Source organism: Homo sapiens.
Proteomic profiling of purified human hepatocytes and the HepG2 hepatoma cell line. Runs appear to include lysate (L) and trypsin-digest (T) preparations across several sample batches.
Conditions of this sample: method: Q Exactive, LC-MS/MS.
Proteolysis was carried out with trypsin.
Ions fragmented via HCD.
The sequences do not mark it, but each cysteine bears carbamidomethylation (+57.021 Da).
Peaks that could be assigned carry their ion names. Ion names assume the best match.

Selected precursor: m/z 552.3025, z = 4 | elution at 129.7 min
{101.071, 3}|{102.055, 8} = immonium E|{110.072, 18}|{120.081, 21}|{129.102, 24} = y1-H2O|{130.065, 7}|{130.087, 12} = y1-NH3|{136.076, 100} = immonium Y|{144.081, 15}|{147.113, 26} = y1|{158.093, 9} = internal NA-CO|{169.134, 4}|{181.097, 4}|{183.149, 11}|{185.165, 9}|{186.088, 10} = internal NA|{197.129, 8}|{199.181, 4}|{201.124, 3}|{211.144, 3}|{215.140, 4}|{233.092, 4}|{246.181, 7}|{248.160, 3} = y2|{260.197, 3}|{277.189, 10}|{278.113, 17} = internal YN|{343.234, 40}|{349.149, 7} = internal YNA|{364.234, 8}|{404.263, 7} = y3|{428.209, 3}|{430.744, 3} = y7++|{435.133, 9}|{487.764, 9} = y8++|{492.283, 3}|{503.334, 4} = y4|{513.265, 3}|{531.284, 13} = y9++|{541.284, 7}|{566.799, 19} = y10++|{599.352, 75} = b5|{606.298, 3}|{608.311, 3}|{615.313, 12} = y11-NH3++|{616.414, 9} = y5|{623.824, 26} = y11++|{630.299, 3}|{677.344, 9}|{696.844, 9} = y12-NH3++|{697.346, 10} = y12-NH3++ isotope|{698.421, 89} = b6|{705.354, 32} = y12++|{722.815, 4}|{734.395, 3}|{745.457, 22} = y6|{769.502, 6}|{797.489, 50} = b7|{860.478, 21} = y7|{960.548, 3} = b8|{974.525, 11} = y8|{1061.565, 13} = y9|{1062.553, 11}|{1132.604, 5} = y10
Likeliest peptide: TRIIDVVYNASNN[Deamidated]ELVRTK
Confidence in the match: very high
Chemical formula: C95H160N28O32; Monoisotopic mass: 2205.1753 Da; Error: +2.5 ppm; Cleavages seen: 14 of 18; Source protein: Small ribosomal subunit protein eS8 (RPS8, P62241); Stretches of unproven order: T1-D5